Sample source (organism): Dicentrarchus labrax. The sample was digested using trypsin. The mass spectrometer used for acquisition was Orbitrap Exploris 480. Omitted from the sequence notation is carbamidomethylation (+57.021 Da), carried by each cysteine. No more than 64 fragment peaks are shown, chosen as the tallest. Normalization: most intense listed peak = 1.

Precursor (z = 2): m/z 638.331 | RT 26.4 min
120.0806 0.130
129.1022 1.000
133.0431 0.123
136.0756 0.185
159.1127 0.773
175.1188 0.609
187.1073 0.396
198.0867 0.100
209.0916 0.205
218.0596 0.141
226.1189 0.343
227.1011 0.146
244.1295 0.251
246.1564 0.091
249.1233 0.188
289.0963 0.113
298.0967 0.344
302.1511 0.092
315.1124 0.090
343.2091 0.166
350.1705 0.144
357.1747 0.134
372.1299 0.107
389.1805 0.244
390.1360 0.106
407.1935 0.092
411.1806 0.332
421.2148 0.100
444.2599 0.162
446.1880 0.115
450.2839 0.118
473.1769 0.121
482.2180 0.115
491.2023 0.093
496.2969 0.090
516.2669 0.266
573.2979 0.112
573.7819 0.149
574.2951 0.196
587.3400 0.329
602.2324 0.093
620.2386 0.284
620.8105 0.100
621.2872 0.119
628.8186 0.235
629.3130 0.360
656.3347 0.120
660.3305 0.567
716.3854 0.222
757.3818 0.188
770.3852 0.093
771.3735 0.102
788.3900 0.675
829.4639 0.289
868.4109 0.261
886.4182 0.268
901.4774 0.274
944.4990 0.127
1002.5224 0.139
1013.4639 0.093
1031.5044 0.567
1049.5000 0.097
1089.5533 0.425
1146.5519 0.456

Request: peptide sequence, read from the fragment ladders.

The precursor at m/z 638.331 with charge 2+ has a neutral mass of 1274.647 Da.

y ions, from the C-terminus, starting at water plus a proton (19.018):
y1 175.1188: +156.1010 = R
y2 246.1564: +71.0376 = A
y3 343.2091: +97.0527 = P
y4 444.2599: +101.0508 = T
y5 573.2979: +129.0380 = E
y6 660.3305: +87.0326 = S
y7 788.3900: +128.0595 = Q
y8 901.4774: +113.0874 = L/I
y9 1002.5224: +101.0450 = T
y10 1089.5533: +87.0309 = S
Spacing between the final y ion and MH+: 186.10 = tentatively S + V, order unknown

Putting the steps together: [gap 186.10]STLQSETPAR. This is not a full sequence. I and L are not distinguished.

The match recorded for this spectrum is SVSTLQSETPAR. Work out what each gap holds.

The gap of 186.10 is SV, calculated 186.100.
Total: 1274.647 Da calculated, 1274.647 Da from the precursor.

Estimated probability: 99%
Peak labels:
a2	159.1127
y1	175.1188
b2	187.1073
y2	246.1564
y3	343.2091
b4-H2O	357.1747
y4	444.2599
internal-QSET	446.1880
y5	573.2979
y6	660.3305
y7-H2O	770.3852
y7	788.3900
y8	901.4774
y9	1002.5224
y10	1089.5533